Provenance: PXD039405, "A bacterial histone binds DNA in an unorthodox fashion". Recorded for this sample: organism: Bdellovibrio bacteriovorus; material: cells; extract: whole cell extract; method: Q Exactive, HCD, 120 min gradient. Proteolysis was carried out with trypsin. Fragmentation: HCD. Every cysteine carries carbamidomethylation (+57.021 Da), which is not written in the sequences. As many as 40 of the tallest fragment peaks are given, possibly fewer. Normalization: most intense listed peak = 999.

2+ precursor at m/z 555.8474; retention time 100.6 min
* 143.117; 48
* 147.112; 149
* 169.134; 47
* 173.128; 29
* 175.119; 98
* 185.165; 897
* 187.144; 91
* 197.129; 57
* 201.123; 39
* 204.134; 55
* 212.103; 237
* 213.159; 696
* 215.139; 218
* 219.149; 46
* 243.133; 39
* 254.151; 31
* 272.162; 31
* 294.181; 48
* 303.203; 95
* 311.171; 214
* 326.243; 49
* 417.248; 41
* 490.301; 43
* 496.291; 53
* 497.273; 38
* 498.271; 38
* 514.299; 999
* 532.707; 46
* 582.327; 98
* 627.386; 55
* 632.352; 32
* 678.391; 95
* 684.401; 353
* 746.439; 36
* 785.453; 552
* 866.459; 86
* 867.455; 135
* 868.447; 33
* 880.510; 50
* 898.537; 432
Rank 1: IVLTGLPNVGK
Conf.: confident
Runners-up: none
Bonds covered: 9 of 10 | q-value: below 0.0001 | Protein: tRNA modification GTPase MnmE (mnmE, Q6MGL5) | Location: 229-239 | Protein's organism: Bdellovibrio bacteriovorus | Measured neutral mass: 1109.680 Da | Residues the ladder does not order: I1-V2
Fragment assignments:
  147.112 y1
  204.134 y2
  303.203 y3
  417.248 y4
  514.299 y5
  627.386 y6
  684.401 y7
  785.453 y8
  898.537 y9
  213.159 b2
  326.243 b3
  497.273 y5-NH3
  490.301 y10-H2O++
  185.165 a2
  187.144 internal LT-CO
  197.129 internal LT-H2O
  212.103 internal PN
  215.139 internal LT
  254.151 internal LTG-H2O
  272.162 internal LTG
  311.171 internal PNV